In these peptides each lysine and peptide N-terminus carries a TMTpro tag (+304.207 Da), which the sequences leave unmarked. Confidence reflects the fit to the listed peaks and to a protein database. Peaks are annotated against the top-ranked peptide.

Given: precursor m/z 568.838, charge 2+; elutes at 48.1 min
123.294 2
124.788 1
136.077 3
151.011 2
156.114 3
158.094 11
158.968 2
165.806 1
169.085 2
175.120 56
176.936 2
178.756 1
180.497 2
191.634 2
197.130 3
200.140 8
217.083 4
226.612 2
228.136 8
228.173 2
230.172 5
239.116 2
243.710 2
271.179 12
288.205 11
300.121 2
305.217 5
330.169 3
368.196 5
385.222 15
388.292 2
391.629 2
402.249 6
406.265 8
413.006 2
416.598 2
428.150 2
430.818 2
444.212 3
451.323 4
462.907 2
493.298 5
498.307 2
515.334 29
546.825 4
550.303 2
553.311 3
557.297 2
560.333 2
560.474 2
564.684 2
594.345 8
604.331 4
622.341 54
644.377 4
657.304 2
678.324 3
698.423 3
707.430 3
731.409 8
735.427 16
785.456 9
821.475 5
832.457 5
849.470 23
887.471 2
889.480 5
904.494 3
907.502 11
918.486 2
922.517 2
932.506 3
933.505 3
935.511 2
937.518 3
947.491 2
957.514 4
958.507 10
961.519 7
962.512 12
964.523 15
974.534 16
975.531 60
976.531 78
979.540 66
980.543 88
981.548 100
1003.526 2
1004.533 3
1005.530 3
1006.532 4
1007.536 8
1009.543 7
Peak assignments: 158.09 (y1-NH3) | 175.12 (y1) | 271.18 (y2-NH3) | 288.21 (y2) | 305.22 (whole tag) | 330.17 (int. SEI) | 385.22 (y3-NH3) | 402.25 (y3) | 406.27 (b1) | 444.21 (int. SEIN) | 493.30 (b2) | 498.31 (y4-NH3) | 515.33 (y4) | 594.35 (a3) | 604.33 (b3-H2O) | 622.34 (b3) | 644.38 (y5) | 707.43 (a4) | 731.41 (y6) | 735.43 (b4) | 821.48 (a5) | 849.47 (b5)
Assignment: TSEINLR
Match probability: 99%
PTMs: only the fixed ones; Elemental formula: C42[13C]7H86N12[15N]2O16; Monoisotopic mass: 1135.6522 Da; Backbone bonds with an ion: 6 of 6; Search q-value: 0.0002; Protein match: Nesprin-1 (Syne1, Q6ZWR6); Protein's organism: Mus musculus; Neutral mass: 1135.661 Da

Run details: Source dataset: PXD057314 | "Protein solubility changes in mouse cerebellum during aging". Taxon: Mus musculus. Conditions of this sample: run type: fraction series; material: cerebellum; fraction: 54. The proteins were cleaved with trypsin. Acquisition details: instrument Orbitrap Exploris 480, fragmentation HCD.